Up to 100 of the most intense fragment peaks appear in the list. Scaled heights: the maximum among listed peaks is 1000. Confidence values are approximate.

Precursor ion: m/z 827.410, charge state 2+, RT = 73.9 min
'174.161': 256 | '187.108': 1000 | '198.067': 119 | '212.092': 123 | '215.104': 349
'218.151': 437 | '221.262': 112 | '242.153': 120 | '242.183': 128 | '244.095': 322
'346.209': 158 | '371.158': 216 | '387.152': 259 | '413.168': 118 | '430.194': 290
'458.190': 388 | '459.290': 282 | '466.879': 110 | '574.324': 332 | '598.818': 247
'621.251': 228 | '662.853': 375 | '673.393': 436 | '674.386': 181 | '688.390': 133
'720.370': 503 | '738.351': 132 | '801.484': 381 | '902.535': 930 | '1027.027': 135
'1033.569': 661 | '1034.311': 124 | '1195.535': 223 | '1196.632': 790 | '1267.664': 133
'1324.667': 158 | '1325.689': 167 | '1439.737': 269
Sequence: DVDGAYMTKVDLQAK
Probability correct: 99%
Modified residues: none | Formula: C71H116N18O25S | Explained intensity: 81% | Observed mass: 1652.805 Da
Assignments:
| m/z | ion |
|---|---|
| 187.108 | a2 |
| 215.104 | b2 |
| 218.151 | y2 |
| 244.095 | int. DGA |
| 346.209 | y3 |
| 387.152 | b4 |
| 430.194 | a5 |
| 458.190 | b5 |
| 459.290 | y4 |
| 574.324 | y5 |
| 598.818 | y10 2+ |
| 621.251 | b6 |
| 662.853 | y12 2+ |
| 673.393 | y6 |
| 720.370 | y13 2+ |
| 801.484 | y7 |
| 902.535 | y8 |
| 1033.569 | y9 |
| 1195.535 | b11 |
| 1196.632 | y10 |
| 1267.664 | y11 |
| 1324.667 | y12 |
| 1439.737 | y13 |

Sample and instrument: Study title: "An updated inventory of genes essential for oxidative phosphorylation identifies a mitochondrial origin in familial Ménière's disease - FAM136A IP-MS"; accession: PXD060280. The sample comes from Homo sapiens. Protease: trypsin. Acquired on Orbitrap Exploris 480 with HCD.